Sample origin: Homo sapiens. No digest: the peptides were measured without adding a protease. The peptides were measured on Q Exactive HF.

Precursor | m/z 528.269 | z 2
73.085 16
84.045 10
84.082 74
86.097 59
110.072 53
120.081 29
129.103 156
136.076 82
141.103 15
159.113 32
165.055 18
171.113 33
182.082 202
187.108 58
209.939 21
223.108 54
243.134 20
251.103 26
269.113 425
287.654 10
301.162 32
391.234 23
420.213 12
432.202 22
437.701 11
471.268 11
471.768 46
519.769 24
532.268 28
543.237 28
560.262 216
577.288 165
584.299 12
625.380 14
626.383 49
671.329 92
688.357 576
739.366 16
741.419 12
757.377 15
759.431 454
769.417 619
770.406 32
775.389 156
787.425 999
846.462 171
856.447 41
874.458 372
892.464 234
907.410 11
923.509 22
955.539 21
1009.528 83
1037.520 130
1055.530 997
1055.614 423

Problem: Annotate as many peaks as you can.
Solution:
- 182.082: y1 +Y
- 269.113: y2 +S
- 301.162: b3 +SGR
- 432.202: b4 +M
- 560.262: b5 +Q
- 688.357: b6 +K
- 787.425: b7 +V
- 874.458: b8 +S
- 251.103: y2-H2O
- 543.237: b5-NH3
- 671.329: b6-NH3
- 769.417: b7-H2O
- 770.406: b7-NH3
- 856.447: b8-H2O
- 532.268: a5
- 759.431: a7
- 846.462: a8
- 1055.530: precursor
- 159.113: internal VS-CO
- 187.108: internal VS
- 84.045: imm. Q-NH3
- 84.082: imm. K-NH3
- 136.076: imm. Y

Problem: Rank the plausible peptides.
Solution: SGRMQKVSY (prob. 99%)